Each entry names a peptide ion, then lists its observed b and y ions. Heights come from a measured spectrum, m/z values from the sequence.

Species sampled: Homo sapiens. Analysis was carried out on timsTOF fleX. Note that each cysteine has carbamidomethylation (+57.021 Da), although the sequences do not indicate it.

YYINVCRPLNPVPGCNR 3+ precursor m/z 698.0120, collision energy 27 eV
969.461/70% = b7
964.983/79% = y16^2
913.431/30% = y8
883.451/72% = y15^2
813.360/49% = b6
799.388/90% = y7
745.385/100% = b12^2
720.353/94% = y12^2
603.267/33% = y5
554.261/61% = b4
485.234/75% = b7^2
327.134/43% = b2

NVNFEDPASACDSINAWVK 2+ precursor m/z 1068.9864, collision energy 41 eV
1520.632/72% = b14
1418.673/13% = y13
1092.514/34% = y9
1045.458/84% = b10
887.389/90% = b8
817.457/21% = y7
816.352/66% = b7
730.425/100% = y6
719.299/82% = b6
617.341/57% = y5
604.273/55% = b5
475.230/94% = b4
432.261/43% = y3

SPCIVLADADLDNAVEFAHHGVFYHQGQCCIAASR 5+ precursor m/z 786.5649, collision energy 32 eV
1273.084/10% = y22^2
1270.598/56% = b12
1155.571/46% = b11
1042.487/36% = b10
1014.457/54% = y17^2
877.398/53% = y15^2
856.423/25% = b8
741.396/100% = b7
670.359/44% = b6
644.288/52% = y11^2
557.275/75% = b5
458.207/46% = b4
404.225/48% = y4
345.123/40% = b3
339.174/50% = y6^2

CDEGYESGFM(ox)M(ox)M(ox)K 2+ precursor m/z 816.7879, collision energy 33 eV
1228.468/49% = y10
1171.447/52% = y9
1045.357/46% = b9
1008.383/70% = y8
879.341/68% = y7
841.267/71% = b7
792.309/69% = y6
754.235/54% = b6
735.287/54% = y5
625.192/52% = b5
588.219/32% = y4
462.129/57% = b4
441.184/100% = y3
405.107/56% = b3
294.148/13% = y2
276.065/41% = b2

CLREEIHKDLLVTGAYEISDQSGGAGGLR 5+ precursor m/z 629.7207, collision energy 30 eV
1117.560/33% = y12
1014.515/57% = b17^2
1004.476/69% = y11
949.993/27% = b16^2
938.451/10% = b7
917.444/68% = y10
868.462/49% = b15^2
804.432/83% = b13^2
802.417/9% = y9
801.392/9% = b6
753.909/56% = b12^2
705.336/68% = y14^2
704.374/77% = b11^2
688.308/61% = b5
674.358/44% = y8
623.805/90% = y13^2
587.326/100% = y7
559.283/49% = y12^2
533.777/40% = b8^2
530.305/67% = y6
473.283/40% = y5
402.246/81% = y4

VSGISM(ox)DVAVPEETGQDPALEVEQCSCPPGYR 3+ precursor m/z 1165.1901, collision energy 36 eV
1352.572/8% = y11
1345.097/56% = y24^2
1309.578/24% = y23^2
1260.044/100% = y22^2
1253.504/31% = y10
1201.577/69% = b12
1124.461/32% = y9
1082.475/77% = y19^2
1031.952/55% = y18^2
1003.441/27% = y17^2
996.403/31% = y8
975.482/55% = b10
876.413/53% = b9
836.372/36% = y7
805.376/28% = b8
749.340/15% = y6
706.308/23% = b7
591.281/51% = b6
589.309/68% = y5
492.257/42% = y4

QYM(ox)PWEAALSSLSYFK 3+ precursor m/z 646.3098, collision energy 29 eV
1086.583/60% = y10
1015.546/31% = y9
993.413/25% = b8
944.509/44% = y8
922.376/39% = b7
851.339/67% = b6
831.425/46% = y7
744.393/36% = y6
657.361/8% = y5
544.277/56% = y4
472.758/100% = y8^2
439.165/39% = b3
292.129/50% = b2

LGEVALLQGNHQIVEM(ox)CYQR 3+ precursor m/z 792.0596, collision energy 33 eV
1260.670/34% = b12
1131.044/50% = y19^2
1114.502/11% = y8
1038.012/9% = y17^2
988.477/100% = y16^2
954.969/76% = b17^2
952.959/59% = y15^2
902.349/9% = y6
896.417/54% = y14^2
839.875/37% = y13^2
824.488/42% = b8
775.846/43% = y12^2
773.307/51% = y5
696.429/49% = b7
687.380/83% = b13^2
626.271/9% = y4
583.345/65% = b6
470.261/30% = b5
300.155/48% = b3

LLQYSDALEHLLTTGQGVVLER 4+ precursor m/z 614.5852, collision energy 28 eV
1170.579/37% = b10
1059.579/40% = y10
1051.050/68% = y19^2
1033.520/55% = b9
920.976/73% = b17^2
892.465/92% = b16^2
868.489/76% = y16^2
857.484/56% = y8
800.462/12% = y7
791.393/67% = b7
749.401/88% = b13^2
672.404/72% = y6
615.382/88% = y5
605.329/97% = b5
585.793/42% = b10^2
518.297/100% = b4
516.314/94% = y4
417.246/95% = y3
355.234/79% = b3